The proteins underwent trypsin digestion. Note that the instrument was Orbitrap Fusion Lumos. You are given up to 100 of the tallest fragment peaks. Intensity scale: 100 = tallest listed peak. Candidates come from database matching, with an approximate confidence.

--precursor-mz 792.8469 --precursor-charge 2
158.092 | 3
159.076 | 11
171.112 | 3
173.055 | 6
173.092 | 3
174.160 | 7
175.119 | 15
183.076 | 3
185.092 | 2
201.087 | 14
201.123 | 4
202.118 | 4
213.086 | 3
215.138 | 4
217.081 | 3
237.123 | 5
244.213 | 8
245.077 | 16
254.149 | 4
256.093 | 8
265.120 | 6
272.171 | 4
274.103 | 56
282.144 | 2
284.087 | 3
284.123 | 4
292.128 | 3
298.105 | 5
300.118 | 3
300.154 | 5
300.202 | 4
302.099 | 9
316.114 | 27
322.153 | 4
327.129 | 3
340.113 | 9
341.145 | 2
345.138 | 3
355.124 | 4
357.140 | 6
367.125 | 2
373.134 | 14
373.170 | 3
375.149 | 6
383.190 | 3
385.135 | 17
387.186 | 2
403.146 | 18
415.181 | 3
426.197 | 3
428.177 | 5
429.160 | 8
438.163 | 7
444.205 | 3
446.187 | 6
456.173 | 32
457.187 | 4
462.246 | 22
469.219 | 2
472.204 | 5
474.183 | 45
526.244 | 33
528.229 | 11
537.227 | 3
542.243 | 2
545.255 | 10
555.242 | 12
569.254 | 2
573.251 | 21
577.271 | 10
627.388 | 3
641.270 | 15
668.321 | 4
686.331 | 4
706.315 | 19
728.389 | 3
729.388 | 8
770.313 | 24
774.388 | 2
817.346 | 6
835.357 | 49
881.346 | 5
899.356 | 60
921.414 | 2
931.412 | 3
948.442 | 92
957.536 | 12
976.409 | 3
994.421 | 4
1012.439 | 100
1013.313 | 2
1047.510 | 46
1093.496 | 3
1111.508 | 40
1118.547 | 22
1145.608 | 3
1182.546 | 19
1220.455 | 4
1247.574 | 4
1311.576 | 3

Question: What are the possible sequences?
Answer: TGDEAVLEEDGFM[Oxidation]R
Match probability: 0.99

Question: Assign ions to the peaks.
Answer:
y(1)-NH3	158.09
b(2)	159.08
internal-AV	171.11
internal-GD	173.06
internal-EA-CO	173.09
y(1)	175.12
internal-EA-H2O	183.08
internal-EA	201.09
internal-DE-CO	217.08
internal-DE	245.08
b(3)-H2O	256.09
b(3)	274.10
internal-EAV-H2O	282.14
internal-GDE-H2O	284.09
internal-DEA-H2O	298.11
internal-EAV	300.15
internal-GDE	302.10
internal-DEA	316.11
y(2)	322.15
internal-GDEA	373.13
a(4)	375.15
b(4)-H2O	385.14
b(4)	403.15
internal-DEAV	415.18
a(5)	446.19
b(5)-H2O	456.17
y(4)-CH4SO	462.25
y(3)	469.22
b(5)	474.18
y(4)	526.24
a(6)	545.26
b(6)-H2O	555.24
b(6)	573.25
y(5)-CH4SO	577.27
y(5)	641.27
b(7)-H2O	668.32
b(7)	686.33
y(6)-CH4SO	706.32
y(6)	770.31
y(7)-CH4SO	835.36
y(7)-H2O	881.35
y(7)	899.36
y(8)-CH4SO	948.44
y(8)-H2O	994.42
y(8)	1012.44
y(9)-CH4SO	1047.51
y(9)-H2O	1093.50
y(9)	1111.51
y(10)-CH4SO	1118.55
y(10)	1182.55
y(11)	1311.58

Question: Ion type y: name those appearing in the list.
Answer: y1, y2, y3, y4, y5, y6, y7, y8, y9, y10 and y11.